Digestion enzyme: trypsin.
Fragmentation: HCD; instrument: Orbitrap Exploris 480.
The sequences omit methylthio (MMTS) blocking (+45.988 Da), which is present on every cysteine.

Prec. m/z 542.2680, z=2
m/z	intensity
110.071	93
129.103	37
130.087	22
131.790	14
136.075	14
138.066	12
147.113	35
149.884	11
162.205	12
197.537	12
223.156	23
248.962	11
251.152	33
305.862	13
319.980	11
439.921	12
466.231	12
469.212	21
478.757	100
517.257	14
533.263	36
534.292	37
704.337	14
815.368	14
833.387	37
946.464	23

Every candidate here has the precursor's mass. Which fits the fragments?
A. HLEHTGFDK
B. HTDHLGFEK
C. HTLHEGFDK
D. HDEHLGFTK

Option A. Matched b and y ion counts: 8 for A, 3 for B, 4 for C and 3 for D.

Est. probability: 99%
Explained peaks:
147.113 y(1)
466.231 y(4)
704.337 y(6)
833.387 y(7)
946.464 y(8)
251.152 b(2)
517.257 b(4)
469.212 b(8)^2+
129.103 y(1)-H2O
130.087 y(1)-NH3
815.368 y(7)-H2O
223.156 a(2)
533.263 p-H2O^2+
110.071 imm H